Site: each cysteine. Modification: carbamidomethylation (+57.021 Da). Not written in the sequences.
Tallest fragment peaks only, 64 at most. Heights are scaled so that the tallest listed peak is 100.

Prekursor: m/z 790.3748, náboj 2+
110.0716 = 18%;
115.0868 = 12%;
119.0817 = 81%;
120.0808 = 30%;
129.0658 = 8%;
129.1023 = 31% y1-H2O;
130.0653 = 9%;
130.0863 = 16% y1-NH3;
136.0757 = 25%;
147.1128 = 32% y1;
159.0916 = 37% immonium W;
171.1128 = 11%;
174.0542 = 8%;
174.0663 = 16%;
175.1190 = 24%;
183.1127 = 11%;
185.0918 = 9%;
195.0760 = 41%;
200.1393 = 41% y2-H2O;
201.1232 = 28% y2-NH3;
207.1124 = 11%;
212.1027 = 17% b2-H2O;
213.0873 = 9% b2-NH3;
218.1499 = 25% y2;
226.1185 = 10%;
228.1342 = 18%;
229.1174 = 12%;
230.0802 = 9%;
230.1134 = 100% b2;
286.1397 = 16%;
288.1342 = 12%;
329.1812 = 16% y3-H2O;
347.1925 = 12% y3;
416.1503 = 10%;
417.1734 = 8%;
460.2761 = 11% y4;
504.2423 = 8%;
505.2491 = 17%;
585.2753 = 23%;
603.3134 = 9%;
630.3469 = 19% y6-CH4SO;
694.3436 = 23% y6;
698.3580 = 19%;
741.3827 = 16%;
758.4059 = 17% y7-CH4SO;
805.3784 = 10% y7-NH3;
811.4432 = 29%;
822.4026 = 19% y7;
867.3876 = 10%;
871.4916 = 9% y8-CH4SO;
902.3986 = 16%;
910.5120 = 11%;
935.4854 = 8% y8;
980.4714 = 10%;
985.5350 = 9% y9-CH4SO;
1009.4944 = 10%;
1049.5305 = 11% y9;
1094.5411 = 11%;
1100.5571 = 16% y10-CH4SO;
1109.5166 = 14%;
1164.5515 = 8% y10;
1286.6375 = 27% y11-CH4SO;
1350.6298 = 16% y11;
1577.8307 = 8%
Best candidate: TQWDNIQSM[+15.9949]LEAK [0.99]
Precursor mass error: +0.2 ppm; Matched intensity: 48%; Bond coverage: 10 of 12; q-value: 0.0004

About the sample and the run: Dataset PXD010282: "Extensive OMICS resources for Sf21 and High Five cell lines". Organisms in this study: Spodoptera frugiperda and Trichoplusia ni. Conditions of this sample: strain: Sf21; material: cells; extract: tryptic peptides, high pH reversed-phase prefractionated; method: MaxQuant Andromeda peak list, HCD FTMS. Protease: trypsin. Processing: isotope clusters collapsed and converted to charge 1; other peaks left as measured.